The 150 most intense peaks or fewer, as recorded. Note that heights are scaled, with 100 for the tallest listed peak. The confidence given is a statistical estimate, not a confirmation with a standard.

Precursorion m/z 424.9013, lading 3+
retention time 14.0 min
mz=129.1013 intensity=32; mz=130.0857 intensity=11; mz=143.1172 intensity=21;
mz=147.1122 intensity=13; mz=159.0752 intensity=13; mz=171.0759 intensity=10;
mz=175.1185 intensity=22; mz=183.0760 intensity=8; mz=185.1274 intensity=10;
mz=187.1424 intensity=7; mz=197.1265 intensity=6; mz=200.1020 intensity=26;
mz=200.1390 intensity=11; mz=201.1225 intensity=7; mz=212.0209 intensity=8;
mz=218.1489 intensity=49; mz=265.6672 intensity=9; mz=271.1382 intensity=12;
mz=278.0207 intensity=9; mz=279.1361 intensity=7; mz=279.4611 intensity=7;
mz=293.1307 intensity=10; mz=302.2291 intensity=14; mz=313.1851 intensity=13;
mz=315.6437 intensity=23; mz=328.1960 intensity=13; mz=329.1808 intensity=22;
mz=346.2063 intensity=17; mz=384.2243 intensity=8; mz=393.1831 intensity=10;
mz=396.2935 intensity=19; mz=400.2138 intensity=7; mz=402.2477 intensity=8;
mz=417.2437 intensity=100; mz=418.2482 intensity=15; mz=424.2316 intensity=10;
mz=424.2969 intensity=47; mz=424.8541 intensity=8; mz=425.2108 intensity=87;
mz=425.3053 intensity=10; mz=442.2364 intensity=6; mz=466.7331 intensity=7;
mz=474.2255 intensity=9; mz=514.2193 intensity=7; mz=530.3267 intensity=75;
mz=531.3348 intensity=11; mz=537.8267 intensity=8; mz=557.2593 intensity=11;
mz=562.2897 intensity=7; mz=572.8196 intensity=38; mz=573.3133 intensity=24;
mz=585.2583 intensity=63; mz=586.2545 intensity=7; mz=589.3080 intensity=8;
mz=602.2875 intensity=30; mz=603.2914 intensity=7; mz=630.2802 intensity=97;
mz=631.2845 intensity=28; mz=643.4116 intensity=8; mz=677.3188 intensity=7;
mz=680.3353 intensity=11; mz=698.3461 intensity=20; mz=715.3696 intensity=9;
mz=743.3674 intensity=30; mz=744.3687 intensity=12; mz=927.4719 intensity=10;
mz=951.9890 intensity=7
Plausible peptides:
1. [+57.0215]-ASREEILAQAK [0.45]
2. ASREE[+57.0215]ILAQAK [0.15]
3. ASRE[+57.0215]EILAQAK [0.10]
Measured neutral mass: 1271.682 Da
Assigned peaks for the leading candidate: 129.1013 y1-H2O+; 130.0857 y1-NH3+; 147.1122 y1+; 185.1274 int LA; 200.1020 int AQ; 200.1390 y2-H2O+; 201.1225 y2-NH3+; 218.1489 y2+; 265.6672 y5++; 271.1382 int AQA; 313.1851 int LAQ; 315.6437 b5++; 328.1960 y3-H2O+; 329.1808 y3-NH3+; 346.2063 y3+; 384.2243 int LAQA; 400.2138 y4-NH3+; 417.2437 y4+; 418.2482 y4+ M+1; 530.3267 y5+; 531.3348 y5+ M+1; 572.8196 y10++; 573.3133 y10++ M+1; 602.2875 a5+; 603.2914 a5+ M+1; 630.2802 b5+; 631.2845 b5+ M+1; 643.4116 y6+; 715.3696 a6+; 743.3674 b6+; 744.3687 b6+ M+1

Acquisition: Sample conditions: organism: Mus musculus; strain: RAW264.7; material: macrophage cells; extract: co-immunoprecipitate, in-gel tryptic digest. Peptides were generated by digestion with trypsin. Tandem mass spectra were obtained on Q Exactive HF by means of HCD fragmentation.